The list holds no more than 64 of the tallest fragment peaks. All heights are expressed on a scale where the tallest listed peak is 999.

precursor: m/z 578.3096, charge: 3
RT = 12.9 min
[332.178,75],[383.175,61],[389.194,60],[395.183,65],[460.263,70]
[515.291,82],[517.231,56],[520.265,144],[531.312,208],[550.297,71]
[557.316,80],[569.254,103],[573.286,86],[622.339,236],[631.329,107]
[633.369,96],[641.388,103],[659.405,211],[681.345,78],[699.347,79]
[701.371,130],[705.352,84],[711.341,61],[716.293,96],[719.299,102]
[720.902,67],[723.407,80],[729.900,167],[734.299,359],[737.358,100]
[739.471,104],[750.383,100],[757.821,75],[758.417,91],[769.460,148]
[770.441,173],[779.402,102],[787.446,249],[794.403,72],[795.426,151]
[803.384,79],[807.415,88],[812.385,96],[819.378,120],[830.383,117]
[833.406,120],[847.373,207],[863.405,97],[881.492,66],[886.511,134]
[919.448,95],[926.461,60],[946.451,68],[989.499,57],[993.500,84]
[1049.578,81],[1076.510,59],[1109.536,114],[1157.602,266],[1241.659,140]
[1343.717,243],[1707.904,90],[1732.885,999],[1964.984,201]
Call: (+42.01)-TMDKSELVQKAKLAE 0.99
Mods: acetylation on the N-terminus
Calculated mass: 1731.9077 Da
Error: -0.4 ppm
Intensity explained: 26%
Cleavages seen: 8 of 14
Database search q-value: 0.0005
Protein's organism: Mus musculus
Explained peaks:
332.178  y3 +LAE
531.312  y5 +AK
659.405  y6 +K
729.900  y13(2+)
795.426  y14(2+) +M
734.299  b6
847.373  b7 +L
946.451  b8 +V
701.371  b12(2+)
641.388  y6-H2O
769.460  y7-H2O
770.441  y7-NH3
720.902  y13-H2O(2+)
716.293  b6-H2O

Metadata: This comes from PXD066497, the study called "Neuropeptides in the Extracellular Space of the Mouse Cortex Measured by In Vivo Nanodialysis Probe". The origin of the sample is Mus musculus. No protease digestion was performed before the peptides were measured. The measurements were made on timsTOF Pro.